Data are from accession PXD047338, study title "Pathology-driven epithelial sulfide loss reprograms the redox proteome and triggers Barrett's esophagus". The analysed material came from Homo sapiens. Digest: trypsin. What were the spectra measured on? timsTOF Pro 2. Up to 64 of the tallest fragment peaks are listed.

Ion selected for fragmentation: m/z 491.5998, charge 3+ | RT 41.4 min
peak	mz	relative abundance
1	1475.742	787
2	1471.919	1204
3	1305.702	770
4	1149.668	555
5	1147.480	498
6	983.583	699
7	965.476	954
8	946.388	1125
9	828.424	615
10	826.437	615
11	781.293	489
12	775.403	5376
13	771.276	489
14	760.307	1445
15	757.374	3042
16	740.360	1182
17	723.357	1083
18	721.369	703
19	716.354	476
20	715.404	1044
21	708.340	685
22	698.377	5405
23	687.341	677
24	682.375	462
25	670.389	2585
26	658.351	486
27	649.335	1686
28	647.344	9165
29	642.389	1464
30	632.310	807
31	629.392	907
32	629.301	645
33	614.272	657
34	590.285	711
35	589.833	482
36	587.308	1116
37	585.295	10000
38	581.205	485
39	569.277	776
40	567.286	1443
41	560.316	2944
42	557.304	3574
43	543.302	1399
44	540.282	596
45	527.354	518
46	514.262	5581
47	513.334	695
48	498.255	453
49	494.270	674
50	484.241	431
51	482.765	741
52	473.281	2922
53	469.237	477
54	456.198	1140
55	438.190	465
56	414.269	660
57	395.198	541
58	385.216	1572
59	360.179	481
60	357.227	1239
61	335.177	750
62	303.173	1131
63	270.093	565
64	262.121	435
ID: RDLEALQSSGLQR
Reliability: confident
Modifications: none; Elemental formula: C60H105N21O22; Mass error: +2.2 ppm; Intensity explained: 57%; Bonds covered: 8 of 12; From protein: Prominin-2 (PROM2, Q8N271); Organism: Homo sapiens; Precursor neutral mass: 1471.778 Da; Residues whose order the peaks leave open: R1-L3, G10-L11, Q12-R13
Fragment annotation: y2 303.173, y4 473.281, y5 560.316, y6 647.344, y7 775.403, b3 385.216, b4 514.262, b5 585.295, b6 698.377, b7 826.437, b5-H2O 567.286, a3 357.227, a5 557.304, a6 670.389